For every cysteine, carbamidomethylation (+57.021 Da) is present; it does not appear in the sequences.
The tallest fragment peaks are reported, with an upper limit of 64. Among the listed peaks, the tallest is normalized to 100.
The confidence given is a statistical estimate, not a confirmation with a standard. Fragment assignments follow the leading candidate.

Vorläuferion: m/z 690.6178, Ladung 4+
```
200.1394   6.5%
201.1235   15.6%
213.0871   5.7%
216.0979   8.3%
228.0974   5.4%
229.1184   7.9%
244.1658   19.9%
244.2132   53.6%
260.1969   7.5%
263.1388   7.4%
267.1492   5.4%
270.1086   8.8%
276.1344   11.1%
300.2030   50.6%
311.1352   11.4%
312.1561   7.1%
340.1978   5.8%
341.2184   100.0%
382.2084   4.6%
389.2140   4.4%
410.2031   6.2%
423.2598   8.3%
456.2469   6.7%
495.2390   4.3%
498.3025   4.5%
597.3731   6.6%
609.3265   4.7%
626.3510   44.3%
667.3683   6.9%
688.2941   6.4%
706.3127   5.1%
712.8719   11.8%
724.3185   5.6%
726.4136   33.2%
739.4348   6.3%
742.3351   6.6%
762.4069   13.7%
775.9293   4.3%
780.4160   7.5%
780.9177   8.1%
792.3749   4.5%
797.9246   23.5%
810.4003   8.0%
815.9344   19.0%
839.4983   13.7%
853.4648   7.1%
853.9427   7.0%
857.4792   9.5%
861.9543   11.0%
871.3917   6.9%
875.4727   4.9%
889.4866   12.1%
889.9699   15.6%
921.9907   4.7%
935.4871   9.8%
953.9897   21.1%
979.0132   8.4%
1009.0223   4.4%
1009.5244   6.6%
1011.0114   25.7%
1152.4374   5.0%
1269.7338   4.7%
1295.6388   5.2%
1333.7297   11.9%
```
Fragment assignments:
y2+ 244.1658
y3+ 341.2184
y4+ 456.2469
y6+ 626.3510
y7+ 739.4348
b4+ 498.3025
b5+ 597.3731
b6+ 726.4136
b7+ 839.4983
b11+ 1333.7297
b11++ 667.3683
b13++ 780.4160
b14++ 815.9344
b16++ 953.9897
b17++ 1011.0114
y6-NH3+ 609.3265
b3-NH3+ 382.2084
b11-CH4SO+ 1269.7338
internal-EV-CO 201.1235
internal-DP 213.0871
internal-EV 229.1184
internal-PM(ox)LH 495.2390
internal-PEAFEN 688.2941
b13++ M+1 780.9177
Leading candidate: IREVVELPM(ox)LHPEAFENLGIDPPK - 99%
PTMs: oxidation on M9
Molecular formula: C125H199N31O37S
Mass error: +2.1 ppm
Backbone bonds with an ion: 13 of 23
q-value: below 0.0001
Neutral mass: 2758.442 Da
Residues the ladder does not order: I1-V4, P8-H11, P12-E13, F15-E16, G19-I20, P23-K24

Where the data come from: The sample under study is from Entamoeba histolytica HM-1:IMSS. Experimental condition: strain: HM-1:IMSS; material: trophozoites; genotype: HA-EhRacM overexpression; treatment: DSP crosslinking; medium: BIS medium; extract: anti-HA co-immunoprecipitation eluate. Digestion of the proteins employed trypsin. Which instrument? Orbitrap Fusion Lumos.